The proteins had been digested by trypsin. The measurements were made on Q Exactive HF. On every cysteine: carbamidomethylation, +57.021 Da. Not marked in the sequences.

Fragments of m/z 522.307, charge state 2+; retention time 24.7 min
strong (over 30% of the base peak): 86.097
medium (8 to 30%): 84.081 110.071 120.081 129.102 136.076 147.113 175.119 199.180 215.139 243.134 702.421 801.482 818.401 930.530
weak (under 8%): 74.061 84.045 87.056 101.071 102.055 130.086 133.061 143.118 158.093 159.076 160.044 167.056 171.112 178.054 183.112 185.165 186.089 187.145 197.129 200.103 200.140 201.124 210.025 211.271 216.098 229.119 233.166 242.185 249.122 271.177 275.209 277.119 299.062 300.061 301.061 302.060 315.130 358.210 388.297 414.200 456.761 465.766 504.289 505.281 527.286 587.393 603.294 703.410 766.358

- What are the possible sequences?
  1) IEVDAQLKK: 0.99

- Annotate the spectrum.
  E-H2O immonium = 84.045 | K-NH3 immonium = 84.081 | L/I immonium = 86.097 | Q immonium = 101.071 | E immonium = 102.055 | y1-H2O = 129.102 | y1-NH3 = 130.086 | y1 = 147.113 | int. AQ = 200.103 | int. EV-CO = 201.124 | a2 = 215.139 | int. EV = 229.119 | int. LK = 242.185 | b2 = 243.134 | y2 = 275.209 | int. DAQ = 315.130 | y3 = 388.297 | int. VDAQ = 414.200 | y8-H2O++ = 456.761 | y8++ = 465.766 | y5 = 587.393 | y6 = 702.421 | y7 = 801.482 | y8 = 930.530